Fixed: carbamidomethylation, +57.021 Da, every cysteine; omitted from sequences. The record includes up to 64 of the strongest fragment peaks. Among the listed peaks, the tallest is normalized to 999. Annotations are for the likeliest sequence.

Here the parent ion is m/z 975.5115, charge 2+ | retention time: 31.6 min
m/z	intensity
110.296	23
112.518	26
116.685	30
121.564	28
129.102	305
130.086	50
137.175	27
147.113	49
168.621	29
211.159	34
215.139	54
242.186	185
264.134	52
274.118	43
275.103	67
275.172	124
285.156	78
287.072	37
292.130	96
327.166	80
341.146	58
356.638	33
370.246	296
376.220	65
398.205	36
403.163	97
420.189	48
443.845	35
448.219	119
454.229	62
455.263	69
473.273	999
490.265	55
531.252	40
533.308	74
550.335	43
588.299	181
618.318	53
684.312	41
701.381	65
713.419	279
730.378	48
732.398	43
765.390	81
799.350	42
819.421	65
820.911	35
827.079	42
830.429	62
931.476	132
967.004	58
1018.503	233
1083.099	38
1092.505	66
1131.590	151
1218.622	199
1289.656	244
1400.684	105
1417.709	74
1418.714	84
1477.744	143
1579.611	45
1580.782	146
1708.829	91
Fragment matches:
- 129.102: y1-H2O
- 130.086: y1-NH3
- 147.113: y1
- 242.186: b2
- 264.134: internal QY-CO
- 275.172: y3
- 292.130: internal QY
- 327.166: internal PTGA
- 370.246: b3
- 376.220: y4
- 420.189: internal QYQ
- 455.263: y5-H2O
- 473.273: y5
- 533.308: b4
- 588.299: y6
- 701.381: y7
- 730.378: b13-H2O++
- 732.398: b6
- 830.429: y8
- 931.476: y9
- 967.004: prec-NH3++
- 1018.503: y10
- 1131.590: y11
- 1218.622: y12
- 1289.656: y13
- 1400.684: y14-NH3
- 1417.709: y14
- 1418.714: y14 iso1
- 1477.744: b13
- 1580.782: y15
- 1708.829: y16
Suggested sequence: LKQYQASLSTELDPTGAK - 0.99
Formula: C85H140N22O30 | Theoretical neutral mass: 1949.0106 Da | Precursor mass error: -1.1 ppm | Intensity explained: 71% | Cleavages seen: 15 of 17 | Protein: Membrane protein insertase YidC (yidC, A0A2D3L8E2) | Position in protein: 297-314 | Taxon: Prevotella intermedia | Peptide ends: one end was not made by the enzyme | Stretches of unproven order: L1-K2, G16-A17

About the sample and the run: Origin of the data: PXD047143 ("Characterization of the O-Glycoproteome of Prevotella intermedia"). The sample was sourced from Prevotella intermedia ATCC 25611 = DSM 20706. Recorded for this sample: strain: ATCC 25611. enzyme=trypsin. Which instrument? Orbitrap Fusion Lumos.